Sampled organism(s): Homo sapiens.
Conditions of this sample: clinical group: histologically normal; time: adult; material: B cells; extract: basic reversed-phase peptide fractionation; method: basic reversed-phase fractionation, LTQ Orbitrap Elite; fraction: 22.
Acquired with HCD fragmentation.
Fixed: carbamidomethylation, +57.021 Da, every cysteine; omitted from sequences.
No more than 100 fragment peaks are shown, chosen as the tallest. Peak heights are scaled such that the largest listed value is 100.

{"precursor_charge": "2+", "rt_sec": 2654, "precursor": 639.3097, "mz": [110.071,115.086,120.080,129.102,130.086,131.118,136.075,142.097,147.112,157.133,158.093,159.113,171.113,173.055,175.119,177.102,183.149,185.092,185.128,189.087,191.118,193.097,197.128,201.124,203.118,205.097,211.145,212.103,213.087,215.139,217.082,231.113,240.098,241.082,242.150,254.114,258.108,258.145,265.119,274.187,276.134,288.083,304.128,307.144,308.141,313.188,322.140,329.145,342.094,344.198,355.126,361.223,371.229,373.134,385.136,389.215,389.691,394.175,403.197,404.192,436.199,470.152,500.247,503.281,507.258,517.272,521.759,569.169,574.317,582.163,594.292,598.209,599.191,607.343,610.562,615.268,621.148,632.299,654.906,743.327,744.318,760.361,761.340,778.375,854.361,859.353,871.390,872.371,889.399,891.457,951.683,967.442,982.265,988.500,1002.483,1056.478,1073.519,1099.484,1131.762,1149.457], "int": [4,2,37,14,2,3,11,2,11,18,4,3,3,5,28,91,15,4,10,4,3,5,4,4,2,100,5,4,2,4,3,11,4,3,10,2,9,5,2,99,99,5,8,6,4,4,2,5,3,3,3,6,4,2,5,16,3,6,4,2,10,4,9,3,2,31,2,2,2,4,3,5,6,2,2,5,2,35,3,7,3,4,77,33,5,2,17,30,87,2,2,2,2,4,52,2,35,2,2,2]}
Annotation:
immonium F 120.08
int. AL-CO 157.13
y(1)-NH3 158.09
y(1) 175.12
a(2) 177.10
int. AL 185.13
b(2) 205.10
int. QE-H2O 240.10
int. LQ 242.15
int. QE 258.11
y(2) 274.19
b(3) 276.13
y(5)-NH3^2 308.14
int. ALQ 313.19
int. QED-H2O 355.13
a(4) 361.22
int. QED 373.13
b(4) 389.22
y(7)-H2O^2 436.20
b(5)-NH3 500.25
b(5) 517.27
y(5)-NH3 615.27
y(5) 632.30
b(7)-H2O 743.33
b(7)-NH3 744.32
b(7) 761.34
b(8)-H2O 871.39
b(8)-NH3 872.37
b(8) 889.40
y(8) 1002.48
y(9) 1073.52
Proposed peptides:
* GFALQEDQDVR [confident, 99%]
Molecular formula: C54H84N16O20; Monoisotopic mass: 1276.6048 Da; Source protein: Dedicator of cytokinesis protein 10 (DOCK10, Q96BY6); Residues: 1162-1172; Observed mass: 1276.605 Da; Residues the ladder does not order: G1-F2
Probably co-isolated: DGDPLPSSLSCK (2+, m/z 638.30): y(1) 147.11, b(2) 173.06, b(3) 288.08, y(2) 307.14, b(4) 385.14, y(3) 394.18, y(4) 507.26, y(5) 594.29, y(7) 778.38, y(8) 891.46